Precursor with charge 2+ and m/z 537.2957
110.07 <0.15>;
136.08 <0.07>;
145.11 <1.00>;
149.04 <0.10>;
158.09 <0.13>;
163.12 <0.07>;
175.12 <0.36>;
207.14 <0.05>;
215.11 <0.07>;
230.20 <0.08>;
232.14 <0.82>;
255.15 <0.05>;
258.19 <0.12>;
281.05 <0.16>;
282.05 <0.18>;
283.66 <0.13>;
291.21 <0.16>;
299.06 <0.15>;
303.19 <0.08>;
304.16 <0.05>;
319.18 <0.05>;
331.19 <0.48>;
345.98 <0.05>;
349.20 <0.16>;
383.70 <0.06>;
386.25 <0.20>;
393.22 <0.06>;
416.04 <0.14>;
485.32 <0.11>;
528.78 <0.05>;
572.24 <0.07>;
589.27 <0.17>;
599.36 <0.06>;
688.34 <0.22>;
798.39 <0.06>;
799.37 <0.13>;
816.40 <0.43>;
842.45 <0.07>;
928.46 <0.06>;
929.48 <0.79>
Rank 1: [iTRAQ4plex]-LQVNQDGR, probability 99%
PTMs: an iTRAQ 4-plex tag on the N-terminus; Elemental formula: C41[13C]3H76N15[15N]O15; Theoretical neutral mass: 1072.5747 Da; Precursor mass error: +2.0 ppm; Matched intensity: 56%; Backbone bonds with an ion: 6 of 7; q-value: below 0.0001; Protein: 1-phosphatidylinositol 4,5-bisphosphate phosphodiesterase beta-3 (Plcb3, P51432); Order not fixed by the main ion series: Q5-D6
Peak identities:
110.07 <0.15> [unassigned];
136.08 <0.07> [unassigned];
145.11 <1.00> [tag ion];
149.04 <0.10> [unassigned];
158.09 <0.13> [y1-NH3+];
163.12 <0.07> [unassigned];
175.12 <0.36> [y1+];
207.14 <0.05> [unassigned];
215.11 <0.07> [y2-NH3+];
230.20 <0.08> [a1+];
232.14 <0.82> [y2+];
255.15 <0.05> [unassigned];
258.19 <0.12> [b1+];
281.05 <0.16> [unassigned];
282.05 <0.18> [unassigned];
283.66 <0.13> [unassigned];
291.21 <0.16> [unassigned];
299.06 <0.15> [unassigned];
303.19 <0.08> [unassigned];
304.16 <0.05> [unassigned];
319.18 <0.05> [unassigned];
331.19 <0.48> [unassigned];
345.98 <0.05> [unassigned];
349.20 <0.16> [unassigned];
383.70 <0.06> [unassigned];
386.25 <0.20> [b2+];
393.22 <0.06> [unassigned];
416.04 <0.14> [unassigned];
485.32 <0.11> [b3+];
528.78 <0.05> [precursor-NH3++];
572.24 <0.07> [y5-NH3+];
589.27 <0.17> [y5+];
599.36 <0.06> [b4+];
688.34 <0.22> [y6+];
798.39 <0.06> [y7-H2O+];
799.37 <0.13> [y7-NH3+];
816.40 <0.43> [y7+];
842.45 <0.07> [b6+];
928.46 <0.06> [unassigned];
929.48 <0.79> [unassigned]

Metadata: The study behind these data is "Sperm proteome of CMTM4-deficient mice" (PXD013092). The biological source of the sample is Mus musculus. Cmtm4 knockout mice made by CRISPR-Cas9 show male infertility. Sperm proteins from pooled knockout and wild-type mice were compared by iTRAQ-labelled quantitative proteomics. The sample: material: sperm; itraq mix: Cmtm4 knockout and wild type. Protein cleavage by trypsin. For these measurements the instrument was Q Exactive.